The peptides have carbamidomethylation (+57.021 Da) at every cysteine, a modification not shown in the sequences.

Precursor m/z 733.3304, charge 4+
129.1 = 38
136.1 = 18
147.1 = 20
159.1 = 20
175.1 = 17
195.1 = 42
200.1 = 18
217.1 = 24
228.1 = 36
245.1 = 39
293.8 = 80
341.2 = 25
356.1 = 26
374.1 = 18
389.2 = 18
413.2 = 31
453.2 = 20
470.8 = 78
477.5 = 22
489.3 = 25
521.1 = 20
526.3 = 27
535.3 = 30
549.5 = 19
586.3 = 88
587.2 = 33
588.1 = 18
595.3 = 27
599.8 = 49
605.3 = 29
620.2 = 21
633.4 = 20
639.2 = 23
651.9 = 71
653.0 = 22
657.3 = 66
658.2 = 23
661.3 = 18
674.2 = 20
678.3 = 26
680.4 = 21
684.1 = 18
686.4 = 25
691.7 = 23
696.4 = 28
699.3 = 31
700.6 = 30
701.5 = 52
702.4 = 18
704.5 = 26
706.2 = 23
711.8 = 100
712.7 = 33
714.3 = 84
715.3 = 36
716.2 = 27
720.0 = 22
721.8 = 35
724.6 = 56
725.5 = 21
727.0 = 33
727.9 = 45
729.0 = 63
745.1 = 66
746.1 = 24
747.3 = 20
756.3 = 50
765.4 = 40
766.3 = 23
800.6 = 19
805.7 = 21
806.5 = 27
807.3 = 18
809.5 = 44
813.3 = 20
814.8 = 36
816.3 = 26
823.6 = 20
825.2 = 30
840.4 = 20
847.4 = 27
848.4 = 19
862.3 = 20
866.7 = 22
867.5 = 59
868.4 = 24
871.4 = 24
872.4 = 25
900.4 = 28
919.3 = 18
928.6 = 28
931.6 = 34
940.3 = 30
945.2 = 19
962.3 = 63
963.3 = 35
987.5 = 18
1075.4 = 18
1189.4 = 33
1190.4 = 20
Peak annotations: 147.1 -> y1 +K | 389.2 -> y3 +KN | 605.3 -> y5 +SE | 847.4 -> y7 +IE | 962.3 -> y8 +D | 1075.4 -> y9 +I | 1189.4 -> y10 +N | 651.9 -> y11^2 +L | 701.5 -> y12^2 +V | 745.1 -> y13^2 +S | 809.5 -> y14^2 +E | 931.6 -> y16^2 +ED | 195.1 -> b2 +GH | 696.4 -> b6 | 825.2 -> b7 +E | 413.2 -> b7^2 | 940.3 -> b8 +D | 470.8 -> b8^2 | 535.3 -> b9^2 +E | 599.8 -> b10^2 +E | 721.8 -> b12^2 +DE | 765.4 -> b13^2 +S | 814.8 -> b14^2 +V | 871.4 -> b15^2 +L | 928.6 -> b16^2 +N | 129.1 -> y1-H2O | 678.3 -> b6-H2O | 657.3 -> b11^2 or b17^3 | 729.0 -> precursor-H2O^4 | 848.4 -> y7 isotope | 963.3 -> y8 isotope | 1190.4 -> y10 isotope
Top hit: GHKEDEEDEEDESVLNIDIESEKNK
Confidence: firm, 99%
PTMs: none | Molecular formula: C119H188N32O54 | Calculated monoisotopic mass: 2929.2949 Da | Mass error: -0.8 ppm | Backbone bonds with an ion: 17 of 24 | Protein's organism: Drosophila melanogaster | Residues the ladder does not order: G1-H2, K3-E6, I19-E20, S21-E22, K23-N24

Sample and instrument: Organisms in this study: Drosophila melanogaster and Homo sapiens. Enzyme used for proteolysis: trypsin. Analysis was carried out on Orbitrap Fusion. Fragment masses are of low resolution, good to about 0.5 m/z.